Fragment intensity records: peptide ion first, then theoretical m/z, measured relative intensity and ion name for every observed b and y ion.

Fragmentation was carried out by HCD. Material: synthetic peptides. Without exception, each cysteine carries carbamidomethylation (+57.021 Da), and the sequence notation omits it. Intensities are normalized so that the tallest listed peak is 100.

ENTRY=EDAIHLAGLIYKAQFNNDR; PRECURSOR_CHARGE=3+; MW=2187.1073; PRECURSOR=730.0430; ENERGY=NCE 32
# Mass	I(rel)	Annotation
864.396	100	y7
793.359	45	y6
880.466	41	y15^2+
755.394	38	y13^2+
665.300	37	y5
811.936	32	y14^2+
316.114	31	b3
992.491	31	y8
920.484	31	b9
1155.554	26	y9
566.257	25	b5
175.119	25	y1
496.749	22	y8^2+
679.341	21	b6
1033.568	19	b10
807.400	16	b8
719.875	16	y12^2+
518.232	16	y4
578.281	16	y9^2+
245.077	14	b2
750.378	13	b7
1196.631	9	b11
698.385	7	b13^2+
634.823	5	y10^2+
1268.638	5	y10
404.189	5	y3
429.198	4	b4
937.008	4	y16^2+
1509.781	4	y13
691.365	3	y11^2+
1438.744	1	y12
972.526	1	y17^2+
290.146	1	y2
762.414	1	b14^2+
432.702	1	y7^2+

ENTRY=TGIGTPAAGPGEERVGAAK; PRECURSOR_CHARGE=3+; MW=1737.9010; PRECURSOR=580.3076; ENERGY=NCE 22
# Mass	I(rel)	Annotation
655.347	100	y14^2+
734.381	66	y16^2+
705.870	13	y15^2+
430.230	12	b5
430.235	12	y8^2+
272.160	12	b3
790.923	6	y17^2+
159.076	5	b2
329.182	4	b4
571.302	4	y12^2+
535.783	4	y11^2+
725.868	3	b16^2+
819.434	3	y18^2+
726.378	2	b9
606.820	2	y13^2+
507.272	1	y10^2+
1013.537	1	y10
365.714	1	y7^2+
301.193	1	y6^2+
147.113	1	y1
1070.559	1	y11
218.150	1	y2
527.282	1	b6

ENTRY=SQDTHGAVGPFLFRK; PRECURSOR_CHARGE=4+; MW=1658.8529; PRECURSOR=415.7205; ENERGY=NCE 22
# Mass	I(rel)	Annotation
482.261	100	y13^3+
443.919	18	y12^3+
450.282	17	y3
546.322	15	y10^2+
216.098	13	b2
563.366	13	y4
524.948	11	y14^3+
410.237	11	y11^3+
432.758	8	y7^2+
427.194	7	b9^2+
404.247	7	y6^2+
614.851	7	y11^2+
710.435	5	y5
282.187	4	y4^2+
475.720	3	b10^2+
331.125	3	b3
517.811	2	y9^2+
853.380	2	b9
285.119	2	b5^2+
549.254	1	b11^2+
864.509	1	y7
807.488	1	y6
225.645	1	y3^2+
147.113	1	y1
303.214	1	y2
697.290	1	b7
796.358	1	b8
665.375	1	y12^2+
313.630	1	b6^2+
398.683	1	b8^2+
505.256	1	b14^3+
355.721	1	y5^2+
349.149	1	b7^2+

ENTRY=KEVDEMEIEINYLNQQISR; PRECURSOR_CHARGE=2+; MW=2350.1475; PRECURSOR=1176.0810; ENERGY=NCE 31
# Mass	I(rel)	Annotation
1377.712	100	y11
1135.585	95	y9
1248.670	65	y10
1490.796	56	y12
861.366	47	b7
745.395	46	y6
974.450	46	b8
472.240	44	b4
1619.839	43	y13
858.479	39	y7
1021.543	38	y8
1103.493	32	b9
732.323	27	b6
357.213	25	b3
1750.879	24	y14
262.151	24	y2
601.283	23	b5
631.352	20	y5
1216.577	20	b10
503.294	19	y4
375.235	16	y3
175.119	16	y1
258.145	15	b2
1879.922	13	y15
1994.949	11	y16
1330.620	8	b11
1493.683	7	b12
1606.767	4	b13
1976.927	2	b16
1720.810	2	b14

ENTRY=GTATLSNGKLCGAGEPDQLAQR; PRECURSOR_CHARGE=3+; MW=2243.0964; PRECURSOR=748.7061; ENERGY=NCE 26
# Mass	I(rel)	Annotation
827.437	100	y7
900.937	88	y17^2+
414.222	54	y7^2+
957.479	38	y18^2+
1008.002	24	y19^2+
857.420	23	y16^2+
1013.501	21	y9
1043.521	14	y20^2+
800.399	14	y15^2+
331.161	13	b4
615.357	12	y5
1141.560	11	y11
1417.674	11	b15
374.215	7	y3
1301.590	7	y12
730.384	6	y6
956.480	6	y8
943.521	5	b10
487.299	5	y4
709.341	5	b15^2+
159.076	5	b2
444.245	4	b5
1103.551	4	b11
1414.674	4	y13
175.119	4	y1
1231.610	3	b13
303.178	3	y2
1084.538	3	y10
771.888	3	y14^2+
531.277	2	b6
651.299	2	y12^2+
644.819	2	b14^2+
1160.573	2	b12
830.437	2	b9
707.841	2	y13^2+
645.320	2	b7
935.952	2	b19^2+
1288.631	1	b14
230.114	1	b3
580.790	1	b12^2+
616.309	1	b13^2+
971.470	1	b20^2+

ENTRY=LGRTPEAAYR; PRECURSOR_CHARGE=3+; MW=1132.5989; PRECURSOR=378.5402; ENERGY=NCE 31
# Mass	I(rel)	Annotation
510.765	100	y9^2+
480.251	47	b9^2+
480.257	47	y4
175.119	25	y1
409.219	20	y3
338.182	16	y2
428.262	11	b4
654.357	10	b6
609.299	10	y5
263.161	5	b5^2+
327.682	5	b6^2+
706.352	4	y6

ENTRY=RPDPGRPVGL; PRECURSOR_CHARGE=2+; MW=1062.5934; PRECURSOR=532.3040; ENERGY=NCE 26
# Mass	I(rel)	Annotation
695.420	100	y7
369.188	87	b3
254.161	9	b2
810.447	7	y8
907.500	5	y9
132.102	4	y1
385.245	2	y4
340.185	2	b6^2+
189.123	2	y2
679.363	1	b6

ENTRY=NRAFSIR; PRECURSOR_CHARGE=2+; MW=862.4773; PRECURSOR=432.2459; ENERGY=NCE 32
# Mass	I(rel)	Annotation
175.119	100	y1
593.341	88	y5
576.289	73	b5
522.303	42	y4
375.235	33	y3
689.373	30	b6
489.257	18	b4
271.151	14	b2
288.203	10	y2
342.188	6	b3
288.648	3	b5^2+
261.655	1	y4^2+

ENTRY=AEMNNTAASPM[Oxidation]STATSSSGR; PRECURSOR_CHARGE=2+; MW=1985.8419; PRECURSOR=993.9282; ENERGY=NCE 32
# Mass	I(rel)	Annotation
1097.489	100	y11
1184.521	73	y12
1255.558	62	y13
1326.595	42	y14
853.401	25	y9
665.321	24	y7
493.237	24	y5
594.284	24	y6
201.087	23	b2
175.119	18	y1
1427.643	17	y15
406.204	16	y4
766.369	15	y8
549.248	11	y11^2+
232.140	8	y2
1000.436	8	y10
332.127	8	b3
319.172	7	y3
890.367	7	b9

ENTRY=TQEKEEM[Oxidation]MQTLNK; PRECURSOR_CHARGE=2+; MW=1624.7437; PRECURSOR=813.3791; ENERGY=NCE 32
# Mass	I(rel)	Annotation
230.114	100	b2
261.156	80	y2
1139.507	39	y9
475.287	37	y4
359.156	29	b3
1010.465	28	y8
745.336	25	b6
616.294	24	b5
1396.645	24	y11
603.346	21	y5
634.305	21	y10^2+
147.113	19	y1
734.387	18	y6
1267.602	17	y10
374.240	17	y3
698.826	17	y11^2+
487.251	15	b4
1151.471	15	b9
626.763	12	b10^2+
881.422	11	y7
512.210	11	b8^2+

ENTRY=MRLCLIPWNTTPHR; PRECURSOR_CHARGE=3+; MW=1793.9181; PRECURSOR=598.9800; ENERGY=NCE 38
# Mass	I(rel)	Annotation
674.348	100	b5
175.119	91	y1
787.432	81	b6
725.369	71	y6
561.264	60	b4
409.231	57	y3
1008.501	56	y8
205.119	55	y3^2+
611.326	35	y5
911.448	27	y7
510.278	20	y4
201.120	13	b3^2+
281.135	12	b4^2+
643.331	8	b10^2+
504.754	7	y8^2+
401.233	6	b3

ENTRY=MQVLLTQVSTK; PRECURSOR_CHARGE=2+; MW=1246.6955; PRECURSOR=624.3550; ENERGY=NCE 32
# Mass	I(rel)	Annotation
260.106	100	b2
988.604	46	y9
889.535	42	y8
359.175	36	b3
776.451	32	y7
663.367	30	y6
335.193	15	y3
434.261	10	y4
562.320	7	y5
472.259	6	b4
248.160	3	y2
147.113	3	y1
1116.662	3	y10
585.343	1	b5
445.271	1	y8^2+
558.835	1	y10^2+
388.729	1	y7^2+
686.391	1	b6
814.449	1	b7
332.187	1	y6^2+
913.518	1	b8